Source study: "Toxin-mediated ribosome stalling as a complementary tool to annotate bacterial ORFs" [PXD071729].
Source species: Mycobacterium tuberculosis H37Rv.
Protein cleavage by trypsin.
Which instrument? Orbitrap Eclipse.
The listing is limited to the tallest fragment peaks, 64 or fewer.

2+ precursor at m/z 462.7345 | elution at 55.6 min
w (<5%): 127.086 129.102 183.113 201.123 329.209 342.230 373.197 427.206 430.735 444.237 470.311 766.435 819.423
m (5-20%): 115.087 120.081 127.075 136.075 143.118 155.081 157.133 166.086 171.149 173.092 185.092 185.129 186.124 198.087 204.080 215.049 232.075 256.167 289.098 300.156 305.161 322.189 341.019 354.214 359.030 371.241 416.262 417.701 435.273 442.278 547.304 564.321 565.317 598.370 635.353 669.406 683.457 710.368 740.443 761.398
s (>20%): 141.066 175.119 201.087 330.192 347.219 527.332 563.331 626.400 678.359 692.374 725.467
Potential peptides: {"VM(ox)DFGIAR": "90%"}
Mass error: +1.0 ppm; From protein: Serine/threonine-protein kinase PknB (pknB, P9WI81); Location: 154-161; Observed mass: 923.454 Da; Residues the ladder does not order: V1-M2, G5-A7
Fragment assignments: 120.081 = immonium F, 175.119 = y1, 183.113 = b2-CH4SO, 416.262 = y4, 430.735 = parent-CH4SO^2, 563.331 = y5, 678.359 = y6, 761.398 = y7-CH4SO
Looks chimeric with: AEVVGVPVR (2+, m/z 463.28): 201.087 = b2, 300.156 = b3, 371.241 = y3, 470.311 = y4, 527.332 = y5, 626.400 = y6, 725.467 = y7